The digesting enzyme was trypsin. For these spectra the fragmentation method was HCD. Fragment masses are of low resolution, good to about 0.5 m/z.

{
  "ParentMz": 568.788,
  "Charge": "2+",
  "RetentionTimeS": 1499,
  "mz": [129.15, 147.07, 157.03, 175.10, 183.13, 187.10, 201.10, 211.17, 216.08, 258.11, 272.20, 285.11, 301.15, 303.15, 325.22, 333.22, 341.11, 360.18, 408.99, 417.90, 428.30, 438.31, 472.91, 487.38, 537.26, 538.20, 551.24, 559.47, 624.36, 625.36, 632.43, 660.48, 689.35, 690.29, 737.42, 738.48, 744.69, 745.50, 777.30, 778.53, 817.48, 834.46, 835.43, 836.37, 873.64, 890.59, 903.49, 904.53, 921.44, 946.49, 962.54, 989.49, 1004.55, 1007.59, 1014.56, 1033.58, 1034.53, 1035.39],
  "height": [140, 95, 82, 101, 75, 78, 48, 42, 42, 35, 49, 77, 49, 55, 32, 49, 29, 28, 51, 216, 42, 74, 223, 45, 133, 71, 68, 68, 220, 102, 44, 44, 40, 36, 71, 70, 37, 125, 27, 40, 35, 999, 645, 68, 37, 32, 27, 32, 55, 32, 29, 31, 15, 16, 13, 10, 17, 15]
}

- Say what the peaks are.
  a2 = 147.07 | b2-H2O = 157.03 | b2 or y1 = 175.10 | b3-H2O = 285.11 | b3 = 303.15 | y3 = 333.22 | y8++ = 417.90 | y9-H2O++ = 472.91 | y5 = 537.26 | y6 = 624.36 | y6 iso1 = 625.36 | y7 = 737.42 | y8-NH3 = 817.48 | y8 = 834.46 | y8 iso1 = 835.43

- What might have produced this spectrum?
  SSQPLSGFSAR
Chance of being right: 0.98
Not ruled out: none found